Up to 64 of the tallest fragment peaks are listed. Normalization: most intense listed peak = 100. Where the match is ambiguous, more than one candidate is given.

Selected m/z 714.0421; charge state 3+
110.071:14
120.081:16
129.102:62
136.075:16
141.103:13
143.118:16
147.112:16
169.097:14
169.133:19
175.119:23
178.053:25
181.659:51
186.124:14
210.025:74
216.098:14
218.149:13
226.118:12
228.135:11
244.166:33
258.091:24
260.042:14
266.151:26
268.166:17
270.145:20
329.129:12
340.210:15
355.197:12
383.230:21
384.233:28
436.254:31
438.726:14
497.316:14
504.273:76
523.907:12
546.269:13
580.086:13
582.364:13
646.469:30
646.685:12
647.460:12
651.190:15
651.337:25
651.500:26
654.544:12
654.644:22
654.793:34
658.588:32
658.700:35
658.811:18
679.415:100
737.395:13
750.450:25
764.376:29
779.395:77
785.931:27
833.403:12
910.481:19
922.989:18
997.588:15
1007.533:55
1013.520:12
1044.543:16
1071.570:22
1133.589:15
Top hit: [+57.0215]-KTYITDPVSAPC[+57.0215]APPLQPK
Estimated probability: 40%
Close rivals: K[+57.0215]TYITDPVSAPC[+57.0215]APPLQPK, 25%; KTYITD[+57.0215]PVSAPC[+57.0215]APPLQPK, 20%; something unlisted, 15%
The peaks do not settle the modification site.
Protein's organism: Mus musculus | Neutral mass: 2139.104 Da
Assignments (best match): {"y6": 679.415, "b6": 779.395, "y9(2+)": 504.273, "y1-H2O": 129.102, "y9": 1007.533, "y2": 244.166, "internal PPLQ": 436.254, "internal APP": 266.151, "y7": 750.450, "b2-NH3": 270.145, "y8": 910.481, "b9-H2O": 1044.543, "y1": 147.112, "Imm-Y": 136.075, "y6(2+)": 340.210, "b10": 1133.589, "b7(2+)": 438.726, "b1": 186.124, "y5": 582.364, "internal APC[+57.0215]": 329.129, "y3-NH3": 355.197}

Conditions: The sample was obtained from Mus musculus. Experimental condition: material: keratinocytes; genotype: Cre-inducible TurboID-MAP3K1 transgenic. The peptides result from digestion with trypsin. Fragmentation by HCD; spectra measured on Orbitrap Eclipse.